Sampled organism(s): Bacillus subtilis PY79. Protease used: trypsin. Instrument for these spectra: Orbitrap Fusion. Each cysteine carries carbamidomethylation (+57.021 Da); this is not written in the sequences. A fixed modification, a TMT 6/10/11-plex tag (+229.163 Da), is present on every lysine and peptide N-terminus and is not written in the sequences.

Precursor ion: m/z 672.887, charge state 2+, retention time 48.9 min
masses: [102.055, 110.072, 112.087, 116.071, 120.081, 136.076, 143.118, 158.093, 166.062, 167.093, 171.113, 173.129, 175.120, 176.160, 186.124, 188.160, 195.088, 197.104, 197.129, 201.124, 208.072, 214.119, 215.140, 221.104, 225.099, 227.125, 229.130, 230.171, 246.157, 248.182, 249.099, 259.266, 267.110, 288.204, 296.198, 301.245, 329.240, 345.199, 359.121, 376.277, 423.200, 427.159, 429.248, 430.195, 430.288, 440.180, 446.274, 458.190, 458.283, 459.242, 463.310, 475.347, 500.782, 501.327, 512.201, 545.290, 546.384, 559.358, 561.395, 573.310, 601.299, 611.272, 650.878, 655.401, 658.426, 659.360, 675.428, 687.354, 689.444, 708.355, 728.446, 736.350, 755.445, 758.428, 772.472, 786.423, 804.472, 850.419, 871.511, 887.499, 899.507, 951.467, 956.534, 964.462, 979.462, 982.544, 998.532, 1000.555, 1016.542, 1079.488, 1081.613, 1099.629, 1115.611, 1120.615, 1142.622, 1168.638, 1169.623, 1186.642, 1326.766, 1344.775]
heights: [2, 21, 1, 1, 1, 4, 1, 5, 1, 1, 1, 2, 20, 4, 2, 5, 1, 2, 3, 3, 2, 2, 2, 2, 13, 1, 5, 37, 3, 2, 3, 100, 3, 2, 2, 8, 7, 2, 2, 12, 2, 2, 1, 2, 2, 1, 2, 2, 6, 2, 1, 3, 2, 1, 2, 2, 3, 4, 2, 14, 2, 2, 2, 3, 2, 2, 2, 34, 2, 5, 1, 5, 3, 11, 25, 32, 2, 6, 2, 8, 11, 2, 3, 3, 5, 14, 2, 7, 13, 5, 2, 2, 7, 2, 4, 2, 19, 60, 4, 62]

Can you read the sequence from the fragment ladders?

The precursor at m/z 672.887, charge 2+, has a neutral mass of 1343.759 Da.

Reading from the C-terminal end, the y series starts at water plus a proton (19.018):
y1 175.120: +156.102 = R
y2 246.157: +71.037 = A
y4 446.274: +200.117 = tentatively L/I + S, or T + V, order unknown
y5 559.358: +113.084 = L/I
y6 658.426: +99.068 = V
y7 772.472: +114.046 = N
y8 887.499: +115.027 = D
y9 1016.542: +129.043 = E
From the last y ion to the intact peptide (MH+): 328.22 = V with the terminal +229.16

b series, N-terminal residue first, counted from a proton (1.007):
b1 329.240: +328.233 = V with the terminal +229.16
b2 458.283: +129.043 = E
b3 573.310: +115.027 = D
b4 687.354: +114.044 = N
b5 786.423: +99.069 = V
b6 899.507: +113.084 = L/I
b7 1000.555: +101.048 = T
b8 1099.629: +99.074 = V
From the last b ion to the whole peptide (MH+, less water): 227.13 = tentatively A + R, or L/I + N, or Q + V, order unknown

We match the spectrum to VEDNVLTVAR, calculated mass 1343.761 Da. The ladders do not distinguish L from I.

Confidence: almost certain
Peak assignments: 175.12 y1; 246.16 y2; 446.27 y4; 559.36 y5; 658.43 y6; 772.47 y7; 887.50 y8; 1016.54 y9; 329.24 b1; 458.28 b2; 573.31 b3; 687.35 b4; 786.42 b5; 899.51 b6; 1000.56 b7; 1099.63 b8; 158.09 y1-17; 229.13 y2-17; 429.25 y4-17; 755.45 y7-17; 998.53 y9-18; 982.54 b7-18; 1081.61 b8-18; 301.25 a1; 430.29 a2; 659.36 a4; 758.43 a5; 871.51 a6; 1344.78 p; 359.12 internal EDN; 458.19 internal EDNV; 102.06 immonium E; 112.09 immonium R-17; 230.17 intact tag